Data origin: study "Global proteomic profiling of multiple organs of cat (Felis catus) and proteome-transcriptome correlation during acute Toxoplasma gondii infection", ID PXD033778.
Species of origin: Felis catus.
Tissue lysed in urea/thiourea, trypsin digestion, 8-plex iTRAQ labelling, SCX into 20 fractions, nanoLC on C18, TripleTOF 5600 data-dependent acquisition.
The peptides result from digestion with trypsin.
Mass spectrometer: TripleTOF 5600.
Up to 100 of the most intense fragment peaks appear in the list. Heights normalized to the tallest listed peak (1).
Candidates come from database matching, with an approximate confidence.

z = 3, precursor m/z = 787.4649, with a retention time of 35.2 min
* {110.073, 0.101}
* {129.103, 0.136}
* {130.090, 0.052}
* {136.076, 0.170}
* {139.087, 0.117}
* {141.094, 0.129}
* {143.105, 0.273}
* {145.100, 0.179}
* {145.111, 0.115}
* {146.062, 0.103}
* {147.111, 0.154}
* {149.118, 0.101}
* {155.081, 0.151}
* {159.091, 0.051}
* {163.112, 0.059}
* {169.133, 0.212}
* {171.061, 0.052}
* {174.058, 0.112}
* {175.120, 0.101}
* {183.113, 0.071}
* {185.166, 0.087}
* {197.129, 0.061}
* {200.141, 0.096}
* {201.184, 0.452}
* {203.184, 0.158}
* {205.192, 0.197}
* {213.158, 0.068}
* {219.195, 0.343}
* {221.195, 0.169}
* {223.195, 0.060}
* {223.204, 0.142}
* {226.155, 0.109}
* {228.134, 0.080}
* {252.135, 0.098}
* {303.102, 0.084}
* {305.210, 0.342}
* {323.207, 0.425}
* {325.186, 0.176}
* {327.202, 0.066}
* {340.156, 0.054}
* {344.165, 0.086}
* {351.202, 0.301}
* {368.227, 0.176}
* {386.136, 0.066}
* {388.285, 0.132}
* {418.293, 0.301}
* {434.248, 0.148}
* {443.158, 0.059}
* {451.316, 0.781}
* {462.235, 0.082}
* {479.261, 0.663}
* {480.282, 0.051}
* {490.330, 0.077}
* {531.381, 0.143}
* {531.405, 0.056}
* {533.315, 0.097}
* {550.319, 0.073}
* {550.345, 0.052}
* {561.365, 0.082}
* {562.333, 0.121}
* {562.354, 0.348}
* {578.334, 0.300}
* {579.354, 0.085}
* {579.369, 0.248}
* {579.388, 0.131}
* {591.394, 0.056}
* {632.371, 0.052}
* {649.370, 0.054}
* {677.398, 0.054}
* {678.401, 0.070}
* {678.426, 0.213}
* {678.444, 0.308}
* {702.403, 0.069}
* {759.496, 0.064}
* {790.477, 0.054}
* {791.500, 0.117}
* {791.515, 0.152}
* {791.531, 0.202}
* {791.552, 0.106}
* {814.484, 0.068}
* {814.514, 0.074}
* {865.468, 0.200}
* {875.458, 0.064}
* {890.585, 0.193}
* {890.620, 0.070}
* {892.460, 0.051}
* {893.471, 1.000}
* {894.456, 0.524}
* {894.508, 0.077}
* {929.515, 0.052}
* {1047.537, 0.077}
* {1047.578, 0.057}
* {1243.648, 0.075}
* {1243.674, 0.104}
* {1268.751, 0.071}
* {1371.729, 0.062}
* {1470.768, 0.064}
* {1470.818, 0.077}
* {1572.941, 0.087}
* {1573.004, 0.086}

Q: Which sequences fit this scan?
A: (ac)-METGK(itraq8)PGPVQVVLVQK(itraq8) - 0.99

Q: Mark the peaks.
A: {"a1": 146.062, "b1": 174.058, "internal PGP": 252.135, "b2": 303.102, "whole tag": 305.210, "internal PVQ": 325.186, "internal VQV": 327.202, "internal PGPV": 351.202, "b3-H2O": 386.136, "b4-H2O": 443.158, "y1": 451.316, "internal PGPVQ": 479.261, "y2-H2O": 561.365, "y2-NH3": 562.354, "y2": 579.369, "y3": 678.444, "y4": 791.531, "b5-H2O": 875.458, "y5": 890.585, "b5": 893.471, "b7": 1047.537, "b9": 1243.674, "b10": 1371.729, "b11": 1470.768}

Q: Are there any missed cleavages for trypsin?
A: It has none.

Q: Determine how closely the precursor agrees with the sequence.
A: Calculation gives m/z 787.4659, hence an error of -1.3 ppm.

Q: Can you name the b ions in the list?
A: b1, b2, b5, b7, b9, b10 and b11.